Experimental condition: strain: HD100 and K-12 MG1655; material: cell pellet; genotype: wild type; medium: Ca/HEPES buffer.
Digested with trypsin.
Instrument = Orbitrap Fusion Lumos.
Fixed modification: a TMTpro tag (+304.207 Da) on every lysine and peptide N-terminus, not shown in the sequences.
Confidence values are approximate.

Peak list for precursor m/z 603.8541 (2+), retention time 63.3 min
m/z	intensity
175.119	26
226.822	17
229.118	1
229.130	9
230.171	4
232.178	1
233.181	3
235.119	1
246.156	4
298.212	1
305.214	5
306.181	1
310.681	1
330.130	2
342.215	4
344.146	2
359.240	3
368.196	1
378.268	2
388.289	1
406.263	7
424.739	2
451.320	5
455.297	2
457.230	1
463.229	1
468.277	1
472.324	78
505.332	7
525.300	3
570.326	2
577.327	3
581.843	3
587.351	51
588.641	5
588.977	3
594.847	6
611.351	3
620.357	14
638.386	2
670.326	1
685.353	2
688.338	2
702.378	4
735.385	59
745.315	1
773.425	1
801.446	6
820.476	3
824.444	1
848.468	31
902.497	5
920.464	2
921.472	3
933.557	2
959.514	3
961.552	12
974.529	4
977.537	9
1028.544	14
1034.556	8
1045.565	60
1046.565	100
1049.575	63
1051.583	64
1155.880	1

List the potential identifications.
TVDDLLAR
Certainty: almost certain, 99%
Alternatives: n/a

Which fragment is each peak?
y1 175.119; DL internal 229.118; y2-NH3 229.130; y2 246.156; LLA internal 298.212; whole tag 305.214; VDD internal 330.130; y3-NH3 342.215; DDL internal 344.146; y3 359.240; a1 378.268; b1 406.263; y4-NH3 455.297; DDLL internal 457.230; y4 472.324; b2 505.332; y5-NH3 570.326; y5 587.351; p-H2O^2 594.847; b3 620.357; y6-NH3 685.353; y6 702.378; b4 735.385; y7 801.446; a5 820.476; b5 848.468; a6 933.557; b6 961.552